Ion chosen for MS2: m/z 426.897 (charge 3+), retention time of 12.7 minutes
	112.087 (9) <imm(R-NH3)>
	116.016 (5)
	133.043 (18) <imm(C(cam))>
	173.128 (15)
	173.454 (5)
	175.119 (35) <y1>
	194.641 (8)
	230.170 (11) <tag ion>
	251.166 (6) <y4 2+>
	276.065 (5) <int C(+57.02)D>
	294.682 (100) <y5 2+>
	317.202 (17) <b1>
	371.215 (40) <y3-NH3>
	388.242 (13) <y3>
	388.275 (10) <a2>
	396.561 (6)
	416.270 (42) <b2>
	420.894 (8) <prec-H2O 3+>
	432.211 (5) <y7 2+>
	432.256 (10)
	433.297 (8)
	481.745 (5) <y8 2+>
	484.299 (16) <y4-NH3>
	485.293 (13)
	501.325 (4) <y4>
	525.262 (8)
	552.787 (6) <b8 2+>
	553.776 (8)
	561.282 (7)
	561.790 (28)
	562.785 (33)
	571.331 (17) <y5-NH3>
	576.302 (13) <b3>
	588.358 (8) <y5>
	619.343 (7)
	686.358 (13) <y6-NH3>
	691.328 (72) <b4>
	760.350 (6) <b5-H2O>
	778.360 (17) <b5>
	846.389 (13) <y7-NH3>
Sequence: (+229.16)-SVC(+57.02)DSLGRR (confidence 0.99)
Calculated monoisotopic mass: 1277.6713 Da
Share of listed intensity explained: 76%
Cleavages seen: 7 of 8
From protein: Acrosin-binding protein (ACRBP, Q8NEB7)
Species: Homo sapiens
Observed mass: 1277.669 Da
Order taken from the database: G7-R8

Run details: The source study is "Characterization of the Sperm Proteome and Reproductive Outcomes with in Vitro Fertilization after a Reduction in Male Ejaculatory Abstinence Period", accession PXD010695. Sample: Homo sapiens. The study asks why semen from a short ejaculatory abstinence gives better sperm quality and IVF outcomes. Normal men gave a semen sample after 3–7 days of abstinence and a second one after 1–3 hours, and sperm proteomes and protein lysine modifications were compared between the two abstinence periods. Sample details: material: sperm from semen; clinical group: normal. The sample was digested using trypsin. Acquisition: HCD on Orbitrap Fusion.